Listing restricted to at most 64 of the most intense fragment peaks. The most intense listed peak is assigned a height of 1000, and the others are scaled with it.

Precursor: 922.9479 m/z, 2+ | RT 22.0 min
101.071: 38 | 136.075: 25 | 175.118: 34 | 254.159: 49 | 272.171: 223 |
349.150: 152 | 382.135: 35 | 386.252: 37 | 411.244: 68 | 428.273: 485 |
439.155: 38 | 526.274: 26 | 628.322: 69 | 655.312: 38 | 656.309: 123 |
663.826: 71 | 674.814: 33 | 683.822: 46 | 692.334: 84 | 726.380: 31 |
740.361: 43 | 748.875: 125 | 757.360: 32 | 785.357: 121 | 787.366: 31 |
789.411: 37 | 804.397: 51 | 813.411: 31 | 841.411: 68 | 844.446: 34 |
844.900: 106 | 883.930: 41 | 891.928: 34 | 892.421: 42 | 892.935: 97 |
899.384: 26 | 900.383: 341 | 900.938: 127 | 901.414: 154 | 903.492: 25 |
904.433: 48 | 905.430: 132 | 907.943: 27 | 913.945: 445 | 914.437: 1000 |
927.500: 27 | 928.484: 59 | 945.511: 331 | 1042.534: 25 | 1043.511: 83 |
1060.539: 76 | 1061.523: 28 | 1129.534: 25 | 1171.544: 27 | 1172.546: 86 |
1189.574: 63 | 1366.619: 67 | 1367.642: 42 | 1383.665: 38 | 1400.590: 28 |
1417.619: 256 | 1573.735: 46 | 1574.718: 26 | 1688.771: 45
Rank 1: YGQLGHEDTTSLDRPR
Confidence in the match: confident
Error: -0.0 ppm
Cleavages seen: 10 of 15
Measured neutral mass: 1843.881 Da
Residues the ladder does not order: G2-Q3, T9-D13
Identified fragments: [(101.071, "Imm-Q"), (136.075, "Imm-Y"), (175.118, "y1"), (254.159, "y2-18"), (272.171, "y2"), (349.150, "b3"), (382.135, "int. HED"), (411.244, "y3-17"), (428.273, "y3"), (439.155, "int. GHED"), (526.274, "y4-17"), (628.322, "a6"), (655.312, "y11-17^2+"), (656.309, "b6"), (663.826, "y11^2+"), (683.822, "y12-17^2+"), (692.334, "y12^2+"), (740.361, "y13-17^2+"), (748.875, "y13^2+"), (757.360, "a7"), (785.357, "b7"), (787.366, "b14^2+"), (804.397, "y14-17^2+"), (841.411, "y15^2+"), (900.383, "b8"), (913.945, "precursor-18^2+"), (914.437, "precursor-17^2+"), (927.500, "y8-18"), (928.484, "y8-17"), (945.511, "y8"), (1042.534, "y9-18"), (1043.511, "y9-17"), (1060.539, "y9"), (1172.546, "y10-17"), (1189.574, "y10"), (1383.665, "y12"), (1400.590, "b13-17"), (1417.619, "b13"), (1573.735, "b14")]

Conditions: The sample: run type: standard. Precursors were fragmented using HCD. Source: synthetic peptides.